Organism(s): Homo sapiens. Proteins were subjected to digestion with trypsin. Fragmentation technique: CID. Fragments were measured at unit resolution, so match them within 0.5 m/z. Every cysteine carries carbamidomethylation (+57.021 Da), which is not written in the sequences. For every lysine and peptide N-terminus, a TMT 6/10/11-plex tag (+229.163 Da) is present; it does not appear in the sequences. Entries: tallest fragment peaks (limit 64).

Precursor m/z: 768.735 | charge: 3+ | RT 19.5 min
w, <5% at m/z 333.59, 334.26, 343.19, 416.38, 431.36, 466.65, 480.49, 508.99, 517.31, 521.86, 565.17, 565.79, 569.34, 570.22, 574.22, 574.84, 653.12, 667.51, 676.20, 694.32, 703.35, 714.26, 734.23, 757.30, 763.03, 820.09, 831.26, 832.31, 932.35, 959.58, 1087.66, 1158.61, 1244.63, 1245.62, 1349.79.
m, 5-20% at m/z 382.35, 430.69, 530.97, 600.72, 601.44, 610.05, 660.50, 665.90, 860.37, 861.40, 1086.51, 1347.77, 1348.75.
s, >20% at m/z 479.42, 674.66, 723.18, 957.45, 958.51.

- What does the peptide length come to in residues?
  19 residues.

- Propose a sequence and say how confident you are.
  {"YSTLHTQSAEPPPPPEPAR": "99%"}

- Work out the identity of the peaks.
  y6^2: 333.59
y3: 343.19
y7^2: 382.35
y8^2: 430.69
b6^2: 466.65
y9^2: 479.42
b7^2: 530.97
y5: 569.34
y5 isotope: 570.22
b8^2: 574.22
b9-18^2: 600.72
b9^2: 610.05
b10^2: 674.66
b11^2: 723.18
y8: 860.37
y8 isotope: 861.40
y9: 957.45
y9 isotope: 958.51
y10: 1086.51
y10 isotope: 1087.66
y12: 1244.63
b10: 1347.77
b10 isotope: 1348.75

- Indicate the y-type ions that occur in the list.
  y3, y5, y6, y7, y8, y9, y10 and y12.